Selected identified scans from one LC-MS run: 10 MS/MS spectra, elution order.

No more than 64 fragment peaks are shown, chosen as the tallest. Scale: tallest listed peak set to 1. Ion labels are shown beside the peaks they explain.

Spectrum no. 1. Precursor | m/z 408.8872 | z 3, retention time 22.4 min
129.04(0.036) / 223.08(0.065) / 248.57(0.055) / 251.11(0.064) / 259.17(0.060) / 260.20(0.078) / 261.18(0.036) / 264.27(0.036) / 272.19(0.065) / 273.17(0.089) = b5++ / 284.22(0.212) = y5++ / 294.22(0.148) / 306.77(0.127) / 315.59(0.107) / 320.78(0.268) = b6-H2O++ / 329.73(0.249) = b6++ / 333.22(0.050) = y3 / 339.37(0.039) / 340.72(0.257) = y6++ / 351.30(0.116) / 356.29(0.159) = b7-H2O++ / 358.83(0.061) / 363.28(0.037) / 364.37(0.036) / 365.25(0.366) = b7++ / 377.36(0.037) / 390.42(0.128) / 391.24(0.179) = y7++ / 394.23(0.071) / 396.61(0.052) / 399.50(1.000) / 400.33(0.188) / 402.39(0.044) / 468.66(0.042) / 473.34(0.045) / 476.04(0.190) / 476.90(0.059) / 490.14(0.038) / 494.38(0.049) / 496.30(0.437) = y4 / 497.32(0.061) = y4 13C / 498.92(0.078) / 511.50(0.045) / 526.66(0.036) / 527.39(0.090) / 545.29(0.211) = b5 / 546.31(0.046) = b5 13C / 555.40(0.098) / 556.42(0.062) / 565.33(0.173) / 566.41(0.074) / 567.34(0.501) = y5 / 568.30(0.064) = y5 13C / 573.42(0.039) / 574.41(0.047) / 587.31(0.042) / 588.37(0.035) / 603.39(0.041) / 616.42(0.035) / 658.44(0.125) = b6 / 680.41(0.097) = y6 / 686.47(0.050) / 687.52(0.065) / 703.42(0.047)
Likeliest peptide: TKDVTLAYEGK - 0.99

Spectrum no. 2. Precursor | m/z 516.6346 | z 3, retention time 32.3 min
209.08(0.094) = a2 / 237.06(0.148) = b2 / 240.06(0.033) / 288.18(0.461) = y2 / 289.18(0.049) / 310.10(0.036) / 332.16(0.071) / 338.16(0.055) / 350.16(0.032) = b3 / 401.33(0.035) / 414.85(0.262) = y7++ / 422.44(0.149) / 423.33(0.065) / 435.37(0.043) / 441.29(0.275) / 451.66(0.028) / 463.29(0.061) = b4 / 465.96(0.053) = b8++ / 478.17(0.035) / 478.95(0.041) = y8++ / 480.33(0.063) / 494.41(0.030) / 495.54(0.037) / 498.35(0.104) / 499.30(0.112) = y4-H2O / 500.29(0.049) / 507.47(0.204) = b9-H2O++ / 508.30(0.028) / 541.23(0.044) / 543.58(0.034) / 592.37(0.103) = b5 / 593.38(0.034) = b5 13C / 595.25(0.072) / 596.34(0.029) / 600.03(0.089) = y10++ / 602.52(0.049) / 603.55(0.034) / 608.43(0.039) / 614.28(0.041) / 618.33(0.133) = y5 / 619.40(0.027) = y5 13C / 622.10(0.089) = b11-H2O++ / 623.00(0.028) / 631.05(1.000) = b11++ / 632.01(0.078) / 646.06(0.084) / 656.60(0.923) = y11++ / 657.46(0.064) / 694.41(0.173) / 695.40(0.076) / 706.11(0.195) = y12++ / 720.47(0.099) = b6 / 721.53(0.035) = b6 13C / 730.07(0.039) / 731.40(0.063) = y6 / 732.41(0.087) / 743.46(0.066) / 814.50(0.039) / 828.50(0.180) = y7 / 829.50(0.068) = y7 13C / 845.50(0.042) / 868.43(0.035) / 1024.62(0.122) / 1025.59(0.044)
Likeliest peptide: HVLIEKPITNDLR - 0.99

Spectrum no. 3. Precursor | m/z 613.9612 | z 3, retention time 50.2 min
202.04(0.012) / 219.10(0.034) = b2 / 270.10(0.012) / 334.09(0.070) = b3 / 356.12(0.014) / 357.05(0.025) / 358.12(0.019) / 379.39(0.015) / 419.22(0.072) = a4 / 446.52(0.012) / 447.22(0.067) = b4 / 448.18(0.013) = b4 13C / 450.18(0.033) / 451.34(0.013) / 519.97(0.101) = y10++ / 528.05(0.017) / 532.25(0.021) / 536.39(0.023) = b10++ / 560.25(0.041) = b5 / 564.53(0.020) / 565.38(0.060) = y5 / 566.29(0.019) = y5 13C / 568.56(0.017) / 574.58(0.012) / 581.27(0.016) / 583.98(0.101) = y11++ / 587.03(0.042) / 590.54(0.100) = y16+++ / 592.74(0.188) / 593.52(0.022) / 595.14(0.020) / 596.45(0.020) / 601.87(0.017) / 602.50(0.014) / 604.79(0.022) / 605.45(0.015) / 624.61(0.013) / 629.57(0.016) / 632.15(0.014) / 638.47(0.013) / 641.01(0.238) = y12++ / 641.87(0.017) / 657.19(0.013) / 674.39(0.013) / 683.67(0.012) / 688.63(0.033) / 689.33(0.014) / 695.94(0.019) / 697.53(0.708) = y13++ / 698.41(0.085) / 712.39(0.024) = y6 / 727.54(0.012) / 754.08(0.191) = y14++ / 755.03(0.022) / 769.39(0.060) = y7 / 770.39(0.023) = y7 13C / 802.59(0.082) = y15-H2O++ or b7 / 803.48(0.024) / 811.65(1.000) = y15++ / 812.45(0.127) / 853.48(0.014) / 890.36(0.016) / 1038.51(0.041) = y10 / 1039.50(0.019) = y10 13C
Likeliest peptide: AM(+15.99)DILNKPGDGFDAFGR - 0.99

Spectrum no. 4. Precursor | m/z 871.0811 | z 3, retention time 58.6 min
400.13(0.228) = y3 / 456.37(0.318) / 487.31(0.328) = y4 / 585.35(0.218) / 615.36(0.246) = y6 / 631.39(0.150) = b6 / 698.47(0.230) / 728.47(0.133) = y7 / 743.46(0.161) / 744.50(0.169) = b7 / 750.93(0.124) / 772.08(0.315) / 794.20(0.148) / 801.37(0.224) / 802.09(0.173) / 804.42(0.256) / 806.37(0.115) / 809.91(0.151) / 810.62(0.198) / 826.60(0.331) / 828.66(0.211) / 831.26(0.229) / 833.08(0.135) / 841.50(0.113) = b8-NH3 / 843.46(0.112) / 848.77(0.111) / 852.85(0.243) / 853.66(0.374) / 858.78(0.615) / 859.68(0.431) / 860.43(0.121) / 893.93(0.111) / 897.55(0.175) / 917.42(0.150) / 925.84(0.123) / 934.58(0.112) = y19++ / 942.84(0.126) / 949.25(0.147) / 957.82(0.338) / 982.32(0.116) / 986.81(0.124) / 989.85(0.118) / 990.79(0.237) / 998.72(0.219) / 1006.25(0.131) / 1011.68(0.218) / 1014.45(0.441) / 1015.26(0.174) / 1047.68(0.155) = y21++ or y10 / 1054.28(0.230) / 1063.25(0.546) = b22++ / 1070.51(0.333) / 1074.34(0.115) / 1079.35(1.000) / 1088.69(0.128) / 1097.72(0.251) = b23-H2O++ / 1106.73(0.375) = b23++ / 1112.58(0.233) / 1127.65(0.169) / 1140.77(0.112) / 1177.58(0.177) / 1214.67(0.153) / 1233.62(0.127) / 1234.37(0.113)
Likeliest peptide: TLVM(+15.99)GILNATTDSSSGDGM(+15.99)LGASPQR - 0.90

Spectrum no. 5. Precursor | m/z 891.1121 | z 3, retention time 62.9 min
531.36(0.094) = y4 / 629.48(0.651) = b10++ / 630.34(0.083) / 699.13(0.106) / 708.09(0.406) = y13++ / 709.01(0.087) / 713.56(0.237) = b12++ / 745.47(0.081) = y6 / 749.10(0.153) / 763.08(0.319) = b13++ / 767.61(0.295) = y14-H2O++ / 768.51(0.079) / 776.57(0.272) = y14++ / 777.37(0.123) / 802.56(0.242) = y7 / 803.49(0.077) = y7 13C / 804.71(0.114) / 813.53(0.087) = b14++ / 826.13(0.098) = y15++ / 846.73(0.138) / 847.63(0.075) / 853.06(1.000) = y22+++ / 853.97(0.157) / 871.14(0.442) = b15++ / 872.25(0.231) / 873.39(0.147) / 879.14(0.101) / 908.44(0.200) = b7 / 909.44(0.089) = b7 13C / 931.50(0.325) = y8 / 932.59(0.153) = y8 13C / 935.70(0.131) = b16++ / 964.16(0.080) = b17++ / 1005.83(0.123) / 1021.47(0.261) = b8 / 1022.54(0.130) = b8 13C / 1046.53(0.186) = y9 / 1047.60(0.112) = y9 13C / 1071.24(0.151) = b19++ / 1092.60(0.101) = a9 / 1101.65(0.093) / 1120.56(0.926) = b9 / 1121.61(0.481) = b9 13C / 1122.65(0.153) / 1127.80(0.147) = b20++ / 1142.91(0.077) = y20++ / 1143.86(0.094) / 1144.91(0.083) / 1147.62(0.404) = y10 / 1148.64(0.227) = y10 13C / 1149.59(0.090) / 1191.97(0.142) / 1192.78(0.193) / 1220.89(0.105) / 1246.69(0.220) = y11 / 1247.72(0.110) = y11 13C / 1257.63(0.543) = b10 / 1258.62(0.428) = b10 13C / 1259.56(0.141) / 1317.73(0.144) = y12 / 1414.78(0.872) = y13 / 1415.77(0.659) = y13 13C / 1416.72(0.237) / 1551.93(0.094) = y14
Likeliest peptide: DRDYINMIVHPAVTDEGTLIENR - 0.99

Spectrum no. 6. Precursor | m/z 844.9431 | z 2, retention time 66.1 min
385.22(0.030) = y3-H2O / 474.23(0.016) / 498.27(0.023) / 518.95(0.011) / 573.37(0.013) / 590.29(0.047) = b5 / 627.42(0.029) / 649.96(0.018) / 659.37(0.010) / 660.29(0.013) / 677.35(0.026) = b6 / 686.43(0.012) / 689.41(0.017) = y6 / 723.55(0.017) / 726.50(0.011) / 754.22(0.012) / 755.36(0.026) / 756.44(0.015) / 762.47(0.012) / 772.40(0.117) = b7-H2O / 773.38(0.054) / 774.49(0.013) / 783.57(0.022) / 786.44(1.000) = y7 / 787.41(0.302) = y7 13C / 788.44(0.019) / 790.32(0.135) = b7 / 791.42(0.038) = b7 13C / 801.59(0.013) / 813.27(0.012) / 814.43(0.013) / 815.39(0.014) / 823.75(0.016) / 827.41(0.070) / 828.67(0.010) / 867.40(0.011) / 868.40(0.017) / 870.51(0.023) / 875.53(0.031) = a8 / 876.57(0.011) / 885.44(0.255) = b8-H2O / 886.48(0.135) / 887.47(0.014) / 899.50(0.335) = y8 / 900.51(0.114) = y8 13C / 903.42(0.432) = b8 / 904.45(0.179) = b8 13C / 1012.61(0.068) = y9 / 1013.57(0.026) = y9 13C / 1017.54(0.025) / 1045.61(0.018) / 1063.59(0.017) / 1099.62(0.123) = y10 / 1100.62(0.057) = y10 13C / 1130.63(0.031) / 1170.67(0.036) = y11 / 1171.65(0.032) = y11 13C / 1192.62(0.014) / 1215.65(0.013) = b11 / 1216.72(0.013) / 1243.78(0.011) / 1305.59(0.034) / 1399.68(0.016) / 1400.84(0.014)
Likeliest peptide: GWFQASLIPSQAIDR - 0.99

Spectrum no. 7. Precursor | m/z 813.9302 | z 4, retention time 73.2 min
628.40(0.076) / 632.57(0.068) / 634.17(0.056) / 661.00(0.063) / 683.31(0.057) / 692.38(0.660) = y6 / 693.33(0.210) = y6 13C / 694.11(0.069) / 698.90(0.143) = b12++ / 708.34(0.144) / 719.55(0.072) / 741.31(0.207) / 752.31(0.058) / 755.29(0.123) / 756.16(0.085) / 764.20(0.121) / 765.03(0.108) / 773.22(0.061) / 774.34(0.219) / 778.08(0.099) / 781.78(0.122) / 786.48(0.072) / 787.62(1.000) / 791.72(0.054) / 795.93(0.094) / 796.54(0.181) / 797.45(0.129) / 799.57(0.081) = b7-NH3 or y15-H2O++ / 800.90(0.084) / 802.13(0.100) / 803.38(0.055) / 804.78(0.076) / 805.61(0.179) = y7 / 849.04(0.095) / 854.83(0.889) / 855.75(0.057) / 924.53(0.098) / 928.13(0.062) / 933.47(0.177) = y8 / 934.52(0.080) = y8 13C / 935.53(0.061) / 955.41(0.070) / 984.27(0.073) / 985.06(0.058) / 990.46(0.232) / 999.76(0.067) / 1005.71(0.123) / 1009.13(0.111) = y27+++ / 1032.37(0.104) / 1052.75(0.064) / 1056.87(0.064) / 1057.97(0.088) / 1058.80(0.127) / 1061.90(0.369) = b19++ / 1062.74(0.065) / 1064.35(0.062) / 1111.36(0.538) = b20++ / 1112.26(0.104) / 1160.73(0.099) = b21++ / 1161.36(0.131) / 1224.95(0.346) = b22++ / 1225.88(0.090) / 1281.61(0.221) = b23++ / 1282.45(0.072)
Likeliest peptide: IDQFGVREPLIQIQGADQIVVQLPGM(+15.99)TDR - 0.90

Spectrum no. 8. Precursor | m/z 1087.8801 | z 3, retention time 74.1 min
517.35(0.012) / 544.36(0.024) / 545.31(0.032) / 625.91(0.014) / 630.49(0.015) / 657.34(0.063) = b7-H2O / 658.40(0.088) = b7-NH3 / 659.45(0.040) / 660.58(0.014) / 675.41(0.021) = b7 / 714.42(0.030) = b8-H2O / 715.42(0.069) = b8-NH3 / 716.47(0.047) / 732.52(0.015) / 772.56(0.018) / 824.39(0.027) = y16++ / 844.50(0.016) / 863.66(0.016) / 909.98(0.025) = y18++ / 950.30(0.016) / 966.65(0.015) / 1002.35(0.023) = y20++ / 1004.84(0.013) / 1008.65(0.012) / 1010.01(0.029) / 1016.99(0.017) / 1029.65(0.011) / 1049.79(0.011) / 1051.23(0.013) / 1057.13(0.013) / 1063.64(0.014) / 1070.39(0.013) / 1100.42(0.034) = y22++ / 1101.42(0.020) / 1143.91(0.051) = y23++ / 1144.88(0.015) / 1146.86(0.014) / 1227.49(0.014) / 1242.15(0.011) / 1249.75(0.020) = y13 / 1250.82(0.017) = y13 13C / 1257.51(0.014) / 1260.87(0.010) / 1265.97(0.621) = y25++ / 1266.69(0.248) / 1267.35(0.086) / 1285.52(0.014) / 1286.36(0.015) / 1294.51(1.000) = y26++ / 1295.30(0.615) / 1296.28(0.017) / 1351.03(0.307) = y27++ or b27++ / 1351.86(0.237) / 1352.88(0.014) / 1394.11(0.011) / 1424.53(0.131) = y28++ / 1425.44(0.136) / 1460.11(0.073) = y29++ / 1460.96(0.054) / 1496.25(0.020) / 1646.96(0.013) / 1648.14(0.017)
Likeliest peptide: NTGAAFLGPFSPVALGDYYAGPSHVLPTAGSAR - 0.99

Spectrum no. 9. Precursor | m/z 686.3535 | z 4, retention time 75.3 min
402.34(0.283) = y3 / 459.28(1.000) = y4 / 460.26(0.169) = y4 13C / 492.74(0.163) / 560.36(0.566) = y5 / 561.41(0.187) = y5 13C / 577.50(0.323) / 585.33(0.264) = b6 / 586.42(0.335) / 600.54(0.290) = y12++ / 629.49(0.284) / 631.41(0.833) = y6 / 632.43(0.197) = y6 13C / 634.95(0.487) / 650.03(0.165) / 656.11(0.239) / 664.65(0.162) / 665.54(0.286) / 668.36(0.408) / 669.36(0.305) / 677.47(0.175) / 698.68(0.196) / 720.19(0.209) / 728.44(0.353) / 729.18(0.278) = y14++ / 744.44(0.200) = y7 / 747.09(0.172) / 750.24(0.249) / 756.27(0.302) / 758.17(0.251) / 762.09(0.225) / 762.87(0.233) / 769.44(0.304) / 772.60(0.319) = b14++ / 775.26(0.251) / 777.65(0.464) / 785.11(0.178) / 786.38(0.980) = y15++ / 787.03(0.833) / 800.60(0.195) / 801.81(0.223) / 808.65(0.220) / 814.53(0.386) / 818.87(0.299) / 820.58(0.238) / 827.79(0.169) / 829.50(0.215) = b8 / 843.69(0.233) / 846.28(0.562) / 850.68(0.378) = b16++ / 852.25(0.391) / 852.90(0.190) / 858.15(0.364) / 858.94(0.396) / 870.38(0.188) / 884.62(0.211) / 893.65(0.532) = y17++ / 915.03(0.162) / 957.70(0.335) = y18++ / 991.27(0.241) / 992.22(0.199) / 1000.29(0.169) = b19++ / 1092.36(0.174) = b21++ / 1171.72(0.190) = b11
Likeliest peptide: GILADDPFQTIDQEGVGELIATGINR - 0.90

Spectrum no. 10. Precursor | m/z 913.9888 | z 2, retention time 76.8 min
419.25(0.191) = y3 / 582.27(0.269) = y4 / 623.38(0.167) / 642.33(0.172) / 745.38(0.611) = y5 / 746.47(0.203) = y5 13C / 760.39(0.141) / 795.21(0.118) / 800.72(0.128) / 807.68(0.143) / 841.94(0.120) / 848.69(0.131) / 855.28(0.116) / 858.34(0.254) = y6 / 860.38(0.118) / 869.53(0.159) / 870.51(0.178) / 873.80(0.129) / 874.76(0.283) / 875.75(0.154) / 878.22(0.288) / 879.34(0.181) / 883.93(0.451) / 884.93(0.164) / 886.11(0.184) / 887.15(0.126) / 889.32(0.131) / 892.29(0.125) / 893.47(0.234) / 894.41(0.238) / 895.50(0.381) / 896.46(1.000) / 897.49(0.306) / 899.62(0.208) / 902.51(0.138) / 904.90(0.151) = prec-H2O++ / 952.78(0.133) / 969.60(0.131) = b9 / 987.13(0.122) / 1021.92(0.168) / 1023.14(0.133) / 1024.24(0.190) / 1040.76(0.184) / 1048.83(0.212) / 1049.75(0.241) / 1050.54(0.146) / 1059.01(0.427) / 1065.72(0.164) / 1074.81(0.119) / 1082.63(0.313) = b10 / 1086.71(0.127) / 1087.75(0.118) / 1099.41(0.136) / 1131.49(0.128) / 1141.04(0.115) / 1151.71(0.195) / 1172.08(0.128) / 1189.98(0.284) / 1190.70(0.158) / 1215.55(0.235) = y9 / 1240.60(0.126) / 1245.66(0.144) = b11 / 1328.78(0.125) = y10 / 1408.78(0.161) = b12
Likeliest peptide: TGINLLEDLLYYFPR - 0.99

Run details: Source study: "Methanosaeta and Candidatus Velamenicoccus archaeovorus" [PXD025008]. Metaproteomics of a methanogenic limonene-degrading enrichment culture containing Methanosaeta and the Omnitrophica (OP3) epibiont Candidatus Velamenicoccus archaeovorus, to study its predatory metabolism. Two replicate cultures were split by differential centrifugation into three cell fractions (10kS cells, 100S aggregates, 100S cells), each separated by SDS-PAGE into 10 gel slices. Sample conditions: run type: fraction series; organism: Methanosaeta and Candidatus Velamenicoccus archaeovorus (enrichment culture); material: cells; medium: methanogenic medium with limonene as carbon source; extract: 10 000 S pellet (10kS cells); fraction: gel slice 01. Peptides were produced with trypsin as the protease. Instrument: LTQ Orbitrap Velos, CID. Low-resolution MS/MS; allow 0.5 m/z on fragment masses.